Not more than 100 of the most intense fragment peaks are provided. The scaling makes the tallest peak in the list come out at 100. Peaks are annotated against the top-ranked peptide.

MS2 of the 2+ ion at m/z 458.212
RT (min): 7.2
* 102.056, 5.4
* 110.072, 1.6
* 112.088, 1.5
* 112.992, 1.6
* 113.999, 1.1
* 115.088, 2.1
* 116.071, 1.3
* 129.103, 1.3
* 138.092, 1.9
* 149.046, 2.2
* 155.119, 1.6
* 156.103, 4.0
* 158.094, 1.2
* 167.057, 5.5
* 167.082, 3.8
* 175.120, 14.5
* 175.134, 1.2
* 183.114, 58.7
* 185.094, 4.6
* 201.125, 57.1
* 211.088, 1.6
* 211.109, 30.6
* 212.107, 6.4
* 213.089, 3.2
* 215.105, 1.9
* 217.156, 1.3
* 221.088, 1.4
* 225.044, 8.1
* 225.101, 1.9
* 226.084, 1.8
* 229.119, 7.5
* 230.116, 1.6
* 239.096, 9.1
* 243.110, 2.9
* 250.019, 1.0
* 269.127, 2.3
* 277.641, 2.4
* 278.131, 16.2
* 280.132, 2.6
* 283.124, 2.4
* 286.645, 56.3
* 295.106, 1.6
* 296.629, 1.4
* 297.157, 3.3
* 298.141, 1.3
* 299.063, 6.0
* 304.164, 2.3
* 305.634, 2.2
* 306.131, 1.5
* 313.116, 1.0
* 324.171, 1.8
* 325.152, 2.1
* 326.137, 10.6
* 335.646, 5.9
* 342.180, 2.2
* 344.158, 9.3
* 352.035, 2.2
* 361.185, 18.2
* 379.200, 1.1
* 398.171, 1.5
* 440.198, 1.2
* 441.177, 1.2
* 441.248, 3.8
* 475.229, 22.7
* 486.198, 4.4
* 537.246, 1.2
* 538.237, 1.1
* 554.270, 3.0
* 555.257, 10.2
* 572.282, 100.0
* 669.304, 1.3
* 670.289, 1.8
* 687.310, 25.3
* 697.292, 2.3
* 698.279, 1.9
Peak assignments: y1 = 175.120, y2 = 304.164, y3 = 361.185, y4 = 475.229, y5 = 572.282, y5^2 = 286.645, y6 = 687.310, y6^2 = 344.158, b2 = 229.119, y1-NH3 = 158.094, y5-H2O = 554.270, y5-NH3 = 555.257, y5-H2O^2 = 277.641, y5-NH3^2 = 278.131, y6-H2O = 669.304, y6-NH3 = 670.289, y6-NH3^2 = 335.646, b2-H2O = 211.109, b3-H2O = 326.137, a1 = 102.056, a2 = 201.125, internal-DP-CO = 185.094, internal-DP = 213.089, internal-VD = 215.105, internal-PNG = 269.127, internal-PNGE = 398.171, Imm-R-NH3 = 112.088
Candidates, best first:
1) EVDPNGER (0.99)
Modified residues: none; Chemical formula: C36H58N12O16; Measured neutral mass: 914.409 Da

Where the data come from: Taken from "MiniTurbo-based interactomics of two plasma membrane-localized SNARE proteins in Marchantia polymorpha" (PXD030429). The material is from Marchantia polymorpha. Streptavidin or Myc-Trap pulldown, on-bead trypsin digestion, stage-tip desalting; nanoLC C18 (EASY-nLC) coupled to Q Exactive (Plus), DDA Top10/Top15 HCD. Proteins were subjected to digestion with trypsin. MS/MS on Q Exactive, fragmentation by HCD.